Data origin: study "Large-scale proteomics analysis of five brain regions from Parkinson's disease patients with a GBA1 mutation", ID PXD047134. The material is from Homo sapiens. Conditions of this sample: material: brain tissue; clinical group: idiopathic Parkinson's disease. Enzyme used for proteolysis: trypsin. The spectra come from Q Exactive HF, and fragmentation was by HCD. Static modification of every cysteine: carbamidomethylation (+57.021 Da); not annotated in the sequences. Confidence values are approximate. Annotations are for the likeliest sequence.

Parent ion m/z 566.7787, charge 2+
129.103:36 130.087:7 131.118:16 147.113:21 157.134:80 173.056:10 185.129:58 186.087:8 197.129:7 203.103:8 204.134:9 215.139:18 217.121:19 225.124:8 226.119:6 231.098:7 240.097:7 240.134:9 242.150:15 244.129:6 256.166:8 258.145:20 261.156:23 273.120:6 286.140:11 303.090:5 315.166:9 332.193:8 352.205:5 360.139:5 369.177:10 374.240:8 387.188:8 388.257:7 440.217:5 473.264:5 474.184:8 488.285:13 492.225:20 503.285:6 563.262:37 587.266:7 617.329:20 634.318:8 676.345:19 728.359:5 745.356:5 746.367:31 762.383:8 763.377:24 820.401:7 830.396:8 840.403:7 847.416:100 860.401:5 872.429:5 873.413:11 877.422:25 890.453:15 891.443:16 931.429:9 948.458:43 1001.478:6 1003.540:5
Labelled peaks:
y1: 147.113
y2: 261.156
y3: 374.240
y4: 488.285
y5: 617.329
y6: 746.367
y7: 847.416
b2: 173.056
b3: 286.140
b4: 387.188
y1-18: 129.103
y1-17: 130.087
y2-17: 244.129
y6-18: 728.359
y7-17: 830.396
b4-18: 369.177
a3: 258.145
internal-TEE: 360.139
internal-TEEN: 474.184
Rank 1: N(deam)GITEENLNK
P(correct): 98%
Modifications: deamidation on N1 | Elemental formula: C46H77N13O20 | Calculated monoisotopic mass: 1131.5408 Da | Cleavages seen: 8 of 9 | Source protein: Syntaxin-binding protein 1 (STXBP1, P61764) | Position in protein: 416-425 | Protein's organism: Homo sapiens | Neutral mass: 1131.543 Da | Order not fixed by the main ion series: N1-G2